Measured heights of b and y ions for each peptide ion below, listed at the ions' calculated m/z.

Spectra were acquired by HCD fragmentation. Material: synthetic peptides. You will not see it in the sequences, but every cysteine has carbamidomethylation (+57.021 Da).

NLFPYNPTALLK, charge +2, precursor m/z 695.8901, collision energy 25
- 147.113 (1.0) (y1)
- 228.134 (29.9) (b2)
- 260.197 (1.1) (y2)
- 373.281 (0.6) (y3)
- 375.203 (48.3) (b3)
- 444.318 (0.5) (y4)
- 460.266 (0.2) (y8^2+)
- 472.255 (0.5) (b4)
- 508.792 (18.2) (y9^2+)
- 545.366 (0.2) (y5)
- 582.327 (44.4) (y10^2+)
- 638.869 (0.2) (y11^2+)
- 642.419 (5.3) (y6)
- 749.362 (0.2) (b6)
- 756.461 (3.2) (y7)
- 919.525 (3.6) (y8)
- 1016.578 (100.0) (y9)
- 1018.499 (0.2) (b9)
- 1131.583 (0.3) (b10)
- 1163.646 (20.5) (y10)
- 1244.667 (0.2) (b11)

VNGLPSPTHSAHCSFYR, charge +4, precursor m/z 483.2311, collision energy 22
- 175.119 (2.0) (y1)
- 214.119 (8.3) (b2)
- 271.140 (5.6) (b3)
- 366.660 (1.0) (y5^2+)
- 384.224 (1.1) (b4)
- 454.872 (5.6) (y11^3+)
- 514.224 (1.1) (y8^2+)
- 516.233 (100.0) (y13^3+)
- 553.928 (3.9) (y14^3+)
- 572.935 (10.6) (y15^3+)
- 582.754 (2.3) (y9^2+)
- 599.802 (1.4) (b12^2+)
- 610.950 (3.8) (y16^3+)
- 681.804 (17.9) (y11^2+)
- 725.320 (4.8) (y12^2+)
- 732.313 (1.3) (y5)
- 773.846 (37.4) (y13^2+)
- 1027.441 (1.1) (y8)

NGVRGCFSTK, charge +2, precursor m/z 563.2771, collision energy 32
- 147.113 (100.0) (y1)
- 172.072 (15.3) (b2)
- 248.160 (54.5) (y2)
- 322.650 (9.5) (b6^2+)
- 335.193 (25.7) (y3)
- 427.241 (9.3) (b4)
- 506.256 (16.2) (y9^2+)
- 644.293 (20.4) (b6)
- 699.313 (16.3) (y6)
- 791.362 (40.3) (b7)
- 878.394 (68.7) (b8)
- 979.441 (59.0) (b9)

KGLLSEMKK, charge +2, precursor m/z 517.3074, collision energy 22
- 147.113 (87.5) (y1)
- 186.124 (1.8) (b2)
- 275.208 (6.8) (y2)
- 299.208 (5.2) (b3)
- 406.248 (29.3) (y3)
- 412.292 (13.6) (b4)
- 444.255 (12.1) (b8^2+)
- 453.260 (23.6) (y8^2+)
- 622.323 (18.2) (y5)
- 628.366 (19.3) (b6)
- 735.407 (12.2) (y6)
- 759.407 (26.4) (b7)
- 848.491 (7.8) (y7)
- 887.502 (96.5) (b8)
- 905.512 (100.0) (y8)

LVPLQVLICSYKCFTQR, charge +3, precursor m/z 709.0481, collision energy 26
- 175.119 (3.6) (y1)
- 213.160 (9.0) (b2)
- 310.213 (2.2) (b3)
- 356.166 (1.8) (y5^2+)
- 551.355 (2.6) (b5)
- 625.276 (3.5) (y9^2+)
- 681.818 (6.6) (y10^2+)
- 711.324 (2.6) (y5)
- 738.360 (12.5) (y11^2+)
- 787.895 (18.8) (y12^2+)
- 851.924 (47.8) (y13^2+)
- 908.466 (14.1) (y14^2+)
- 956.992 (100.0) (y15^2+)
- 1249.545 (3.7) (y9)

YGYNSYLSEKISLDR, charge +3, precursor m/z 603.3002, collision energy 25
- 175.119 (9.7) (y1)
- 221.092 (27.4) (b2)
- 290.146 (4.0) (y2)
- 366.224 (3.0) (y6^2+)
- 384.155 (8.3) (b3)
- 403.230 (2.1) (y3)
- 430.745 (0.9) (y7^2+)
- 474.261 (11.4) (y8^2+)
- 490.262 (15.3) (y4)
- 498.198 (3.1) (b4)
- 530.803 (7.8) (y9^2+)
- 585.230 (1.2) (b5)
- 603.346 (36.2) (y5)
- 612.335 (16.2) (y10^2+)
- 655.851 (36.5) (y11^2+)
- 712.873 (60.4) (y12^2+)
- 731.441 (4.6) (y6)
- 794.404 (60.5) (y13^2+)
- 817.391 (2.0) (b14^2+)
- 822.915 (100.0) (y14^2+)
- 860.484 (3.6) (y7)
- 861.378 (1.3) (b7)
- 947.516 (9.4) (y8)
- 1060.600 (3.2) (y9)
- 1310.695 (1.1) (y11)